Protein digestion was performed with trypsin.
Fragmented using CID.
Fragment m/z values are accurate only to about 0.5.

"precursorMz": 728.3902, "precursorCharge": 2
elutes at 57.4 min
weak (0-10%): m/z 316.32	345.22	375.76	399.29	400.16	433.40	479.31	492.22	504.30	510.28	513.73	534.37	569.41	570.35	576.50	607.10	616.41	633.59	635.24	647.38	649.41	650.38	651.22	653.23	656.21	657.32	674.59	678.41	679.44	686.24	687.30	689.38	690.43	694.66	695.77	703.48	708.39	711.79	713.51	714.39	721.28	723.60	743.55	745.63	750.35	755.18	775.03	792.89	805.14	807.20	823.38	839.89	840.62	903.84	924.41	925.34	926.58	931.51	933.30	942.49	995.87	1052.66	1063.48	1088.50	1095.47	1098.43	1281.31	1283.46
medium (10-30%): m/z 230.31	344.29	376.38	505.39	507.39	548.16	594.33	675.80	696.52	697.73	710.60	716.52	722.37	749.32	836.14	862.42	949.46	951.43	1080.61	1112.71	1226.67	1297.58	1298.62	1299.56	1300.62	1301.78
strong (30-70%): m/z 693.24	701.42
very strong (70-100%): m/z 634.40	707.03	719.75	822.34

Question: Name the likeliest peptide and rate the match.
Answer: [+229.1629]-NYSLDEEK[+229.1629]
Conf.: 0.99

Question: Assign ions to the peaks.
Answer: 316.32: a1, 344.29: b1, 376.38: y1, 479.31: a2, 505.39: y2, 507.39: b2, 594.33: b3, 616.41: y3-H2O, 634.40: y3, 635.24: y3 13C, 689.38: b4-H2O, 719.75: parent-H2O++, 749.32: y4, 750.35: y4 13C, 822.34: b5, 823.38: b5 13C, 862.42: y5, 931.51: y6-H2O, 949.46: y6, 951.43: b6, 1063.48: b7-NH3, 1080.61: b7, 1112.71: y7

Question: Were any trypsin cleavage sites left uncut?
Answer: Count: 0.

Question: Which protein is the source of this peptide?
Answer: Potassium channel subfamily K member 10 (Kcnk10, Q8BUW1), residues 475 to 482.

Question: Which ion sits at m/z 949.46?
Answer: The ion at m/z 949.46 is y6, corresponding to the last 6 residues (SLDEEK), charge 1+.

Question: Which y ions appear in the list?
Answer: y1, y2, y3, y4, y5, y6 and y7.